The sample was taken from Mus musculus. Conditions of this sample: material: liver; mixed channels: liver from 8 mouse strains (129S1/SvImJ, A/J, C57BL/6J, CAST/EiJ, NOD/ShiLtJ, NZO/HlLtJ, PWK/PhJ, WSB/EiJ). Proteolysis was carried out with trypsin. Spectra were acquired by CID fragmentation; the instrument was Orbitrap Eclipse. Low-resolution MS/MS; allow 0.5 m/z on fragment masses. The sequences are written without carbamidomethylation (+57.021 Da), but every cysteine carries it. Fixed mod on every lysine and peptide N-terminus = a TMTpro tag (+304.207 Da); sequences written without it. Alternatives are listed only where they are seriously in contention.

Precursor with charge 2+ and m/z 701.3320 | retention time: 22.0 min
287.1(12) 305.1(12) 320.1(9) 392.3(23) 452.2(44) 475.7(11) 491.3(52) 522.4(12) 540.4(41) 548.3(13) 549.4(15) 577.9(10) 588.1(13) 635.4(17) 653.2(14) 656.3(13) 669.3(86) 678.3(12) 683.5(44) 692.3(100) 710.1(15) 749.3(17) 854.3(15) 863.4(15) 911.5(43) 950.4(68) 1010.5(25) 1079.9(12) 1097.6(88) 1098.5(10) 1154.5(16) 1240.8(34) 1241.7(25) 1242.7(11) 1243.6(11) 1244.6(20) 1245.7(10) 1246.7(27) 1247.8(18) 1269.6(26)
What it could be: {"SVGGSGGGSFGDN": "99%"}
Theoretical neutral mass: 1400.6493 Da
Share of listed intensity explained: 48%
Bond coverage: 10 of 12
Neutral mass: 1400.649 Da
Peptide ends: one end was not made by the enzyme
Residues the ladder does not order: G4-S5
Assignments: 305.1 -> y3, 452.2 -> y4, 653.2 -> y7, 710.1 -> y8, 854.3 -> y10, 911.5 -> y11, 1010.5 -> y12, 392.3 -> b1, 491.3 -> b2, 548.3 -> b3, 749.3 -> b6, 863.4 -> b8, 950.4 -> b9, 1097.6 -> b10, 1154.5 -> b11, 1269.6 -> b12, 287.1 -> y3-H2O, 1098.5 -> b10 isotope